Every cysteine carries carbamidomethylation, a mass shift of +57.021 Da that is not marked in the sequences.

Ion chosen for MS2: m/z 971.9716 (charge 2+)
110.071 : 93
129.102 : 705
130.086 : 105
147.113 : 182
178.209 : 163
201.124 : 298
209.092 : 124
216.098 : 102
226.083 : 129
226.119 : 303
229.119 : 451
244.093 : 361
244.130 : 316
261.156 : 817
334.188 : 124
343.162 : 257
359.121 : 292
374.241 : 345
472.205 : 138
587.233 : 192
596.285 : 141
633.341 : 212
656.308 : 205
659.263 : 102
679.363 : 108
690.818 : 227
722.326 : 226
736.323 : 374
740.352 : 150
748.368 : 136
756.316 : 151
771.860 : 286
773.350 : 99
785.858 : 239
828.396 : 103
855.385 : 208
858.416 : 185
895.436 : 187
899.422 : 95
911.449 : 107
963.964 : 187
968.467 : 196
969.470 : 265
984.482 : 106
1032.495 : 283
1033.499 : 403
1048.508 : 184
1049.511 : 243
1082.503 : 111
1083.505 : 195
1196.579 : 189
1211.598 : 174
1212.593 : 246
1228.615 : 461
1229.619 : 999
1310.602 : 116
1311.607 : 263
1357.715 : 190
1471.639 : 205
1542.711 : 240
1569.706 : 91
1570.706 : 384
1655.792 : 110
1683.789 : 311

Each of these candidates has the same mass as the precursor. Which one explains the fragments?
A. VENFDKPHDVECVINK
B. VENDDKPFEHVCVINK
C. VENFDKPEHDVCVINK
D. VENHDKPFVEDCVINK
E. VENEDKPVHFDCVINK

Which one? E, VENEDKPVHFDCVINK.

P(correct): 99%
Fragment matches: 147.113 y1 | 261.156 y2 | 374.241 y3 | 633.341 y5 | 748.368 y6 | 895.436 y7 | 1032.495 y8 | 1228.615 y10 | 229.119 b2 | 343.162 b3 | 472.205 b4 | 587.233 b5 | 911.449 b8 | 1048.508 b9 | 1310.602 b11 | 1569.706 b13 | 129.102 y1-H2O | 130.086 y1-NH3 | 244.130 y2-NH3 | 1211.598 y10-NH3 | 201.124 a2 | 334.188 int(PVH) | 359.121 int(NED) | 596.285 int(PVHFD) | 756.316 int(PVHFDC) | 110.071 immonium H | 1212.593 y10-NH3 iso1